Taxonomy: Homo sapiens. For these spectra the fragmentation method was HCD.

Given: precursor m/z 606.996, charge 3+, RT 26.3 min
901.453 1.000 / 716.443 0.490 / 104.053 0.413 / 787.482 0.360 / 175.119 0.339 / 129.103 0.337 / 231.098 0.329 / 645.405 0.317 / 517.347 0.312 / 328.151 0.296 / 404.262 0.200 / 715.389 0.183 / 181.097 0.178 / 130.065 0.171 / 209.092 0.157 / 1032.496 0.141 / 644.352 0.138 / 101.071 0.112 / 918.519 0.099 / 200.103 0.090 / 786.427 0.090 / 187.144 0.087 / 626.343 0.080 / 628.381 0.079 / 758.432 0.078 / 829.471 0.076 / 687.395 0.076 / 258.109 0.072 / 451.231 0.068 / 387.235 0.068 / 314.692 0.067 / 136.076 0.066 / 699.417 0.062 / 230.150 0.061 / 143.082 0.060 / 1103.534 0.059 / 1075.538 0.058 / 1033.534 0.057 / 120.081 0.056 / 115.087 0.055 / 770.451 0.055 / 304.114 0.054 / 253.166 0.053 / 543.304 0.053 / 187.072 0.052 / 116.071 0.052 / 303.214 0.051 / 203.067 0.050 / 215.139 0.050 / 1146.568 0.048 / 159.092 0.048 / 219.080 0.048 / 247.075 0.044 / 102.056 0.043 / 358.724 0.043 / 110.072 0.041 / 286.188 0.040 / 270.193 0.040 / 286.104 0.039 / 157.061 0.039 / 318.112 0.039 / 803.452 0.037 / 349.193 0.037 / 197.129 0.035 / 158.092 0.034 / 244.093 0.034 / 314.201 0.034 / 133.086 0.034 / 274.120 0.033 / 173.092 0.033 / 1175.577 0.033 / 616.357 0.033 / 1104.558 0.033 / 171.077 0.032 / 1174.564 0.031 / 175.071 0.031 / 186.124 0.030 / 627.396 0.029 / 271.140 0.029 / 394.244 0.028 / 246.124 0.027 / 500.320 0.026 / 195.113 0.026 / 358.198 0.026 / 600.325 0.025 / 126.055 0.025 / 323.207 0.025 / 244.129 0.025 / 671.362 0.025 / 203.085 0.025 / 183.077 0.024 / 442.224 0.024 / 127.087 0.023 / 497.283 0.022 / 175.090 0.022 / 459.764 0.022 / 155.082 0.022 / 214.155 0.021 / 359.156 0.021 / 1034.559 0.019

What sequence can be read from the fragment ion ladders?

Precursor m/z 606.996, charge 3+, neutral mass 1817.966 Da.

In the y series, reading runs from the C-terminus and begins at water plus a proton (19.018):
y1 175.119: +156.101 = R
y2 303.214: +128.095 = K
y3 404.262: +101.048 = T
y4 517.347: +113.085 = L/I
y5 645.405: +128.058 = Q
y6 716.443: +71.038 = A
y7 787.482: +71.039 = A
y8 918.519: +131.037 = M
Interval from the last y ion to the full peptide (MH+): 900.45 = an unread stretch

Start at 1.007 (a proton) and follow the b series from the N-terminus:
b2 270.193: +269.186 = a gap, perhaps L/I + R
b4 543.304: +273.111 = a gap, perhaps C(+57.02) + L/I, or S + W
b5 644.352: +101.048 = T
b6 715.389: +71.037 = A
b7 786.427: +71.038 = A
b8 901.453: +115.026 = D
b9 1032.496: +131.043 = M
b10 1103.534: +71.038 = A
b11 1174.564: +71.030 = A

Sequence with mass gaps: (269.186 Da)(273.111 Da)TAADMAAQLTKR. Read L as L or I.

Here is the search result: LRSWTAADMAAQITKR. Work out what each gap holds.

- LR: calculated 269.185, observed 269.186
- SW: calculated 273.111, observed 273.111
Its calculated mass is 1817.957 Da, and the precursor gives 1817.966.

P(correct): 99%
Assigned peaks:
175.119  y1
303.214  y2
404.262  y3
517.347  y4
645.405  y5
323.207  y5^2
716.443  y6
358.724  y6^2
787.482  y7
394.244  y7^2
918.519  y8
459.764  y8^2
270.193  b2
543.304  b4
644.352  b5
715.389  b6
358.198  b6^2
786.427  b7
901.453  b8
451.231  b8^2
1032.496  b9
1103.534  b10
1174.564  b11
158.092  y1-17
286.188  y2-17
387.235  y3-17
500.320  y4-17
627.396  y5-18
628.381  y5-17
314.201  y5-18^2
314.692  y5-17^2
699.417  y6-17
770.451  y7-17
253.166  b2-17
127.087  b2-17^2
626.343  b5-18
349.193  b6-18^2
442.224  b8-18^2
616.357  a5
687.395  a6
758.432  a7
1075.538  a10
1146.568  a11
115.087  int(AA-28)
143.082  int(AA)
155.082  int(TA-18)
173.092  int(TA)
175.090  int(MA-28)
187.072  int(AD)
187.144  int(IT-28)
197.129  int(IT-18)
200.103  int(AQ)
203.085  int(MA)
215.139  int(IT)
219.080  int(DM-28)
230.150  int(TK)
244.129  int(TAA)
246.124  int(SW-28)
247.075  int(DM)
258.109  int(AAD)
271.140  int(AAQ)
274.120  int(SW)
318.112  int(ADM)
359.156  int(TAAD)
101.071  immonium Q
104.053  immonium M
159.092  immonium W
1175.577  b11 M+1